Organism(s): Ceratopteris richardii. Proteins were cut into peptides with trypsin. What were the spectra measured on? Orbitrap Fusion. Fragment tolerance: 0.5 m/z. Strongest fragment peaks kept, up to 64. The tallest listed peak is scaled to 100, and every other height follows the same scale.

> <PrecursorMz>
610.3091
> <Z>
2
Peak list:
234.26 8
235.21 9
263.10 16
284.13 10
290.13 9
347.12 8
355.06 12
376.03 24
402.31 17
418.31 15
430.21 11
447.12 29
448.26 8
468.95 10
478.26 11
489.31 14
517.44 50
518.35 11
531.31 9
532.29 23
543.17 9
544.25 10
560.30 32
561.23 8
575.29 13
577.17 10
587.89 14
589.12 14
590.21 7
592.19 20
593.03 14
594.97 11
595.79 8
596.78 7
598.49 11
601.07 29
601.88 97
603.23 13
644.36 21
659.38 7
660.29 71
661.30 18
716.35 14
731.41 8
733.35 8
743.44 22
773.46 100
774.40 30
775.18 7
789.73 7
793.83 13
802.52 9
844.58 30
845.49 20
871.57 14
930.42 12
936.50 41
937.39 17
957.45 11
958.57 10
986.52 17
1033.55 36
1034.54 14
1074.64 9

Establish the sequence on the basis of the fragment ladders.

The precursor at m/z 610.3091, charge 2+, has a neutral mass of 1218.604 Da.

Beginning at water plus a proton (19.018), read the y ions from the C-terminus:
y2 290.13: +271.11 = maybe D + R; order not shown
y4 532.29: +242.16 = maybe E + L/I, or K/Q + N; order not shown
y5 603.23: +70.94 = A
y6 660.29: +57.06 = G
y7 773.46: +113.17 = L/I
y8 936.50: +163.04 = Y
y9 1033.55: +97.05 = P
From the final y ion to the full peptide (MH+): 186.06 = W

With a proton (1.007) as the starting point, the b ladder from the N-terminus reads:
b2 284.13: +283.12 = maybe P + W; order not shown
b3 447.12: +162.99 = Y
b4 560.30: +113.18 = L/I
b 930.42: +370.12 = a gap that this step does not resolve
Last b -> MH+ - H2O (whole peptide): 271.18 = maybe D + R; order not shown

Partial sequence: WPYLGA[242.16 Da][271.11 Da]. Read L as L or I.

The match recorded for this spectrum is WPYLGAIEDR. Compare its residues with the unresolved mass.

- IE: calculated 242.127, observed 242.16
- DR: calculated 271.128, observed 271.11
Its calculated mass is 1218.603 Da, and the precursor gives 1218.604.

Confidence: confident, 99%
Explained peaks: b_2 = 284.13, y_2 = 290.13, b_3 = 447.12, b_3+i = 448.26, y_8²⁺ = 468.95, y_9²⁺ = 517.44, y_4 = 532.29, b_4 = 560.30, b_4+i = 561.23, y_5 = 603.23, y_6 = 660.29, y_6+i = 661.30, y_7 = 773.46, y_7+i = 774.40, b_8 = 930.42, y_8 = 936.50, y_8+i = 937.39, y_9 = 1033.55, y_9+i = 1034.54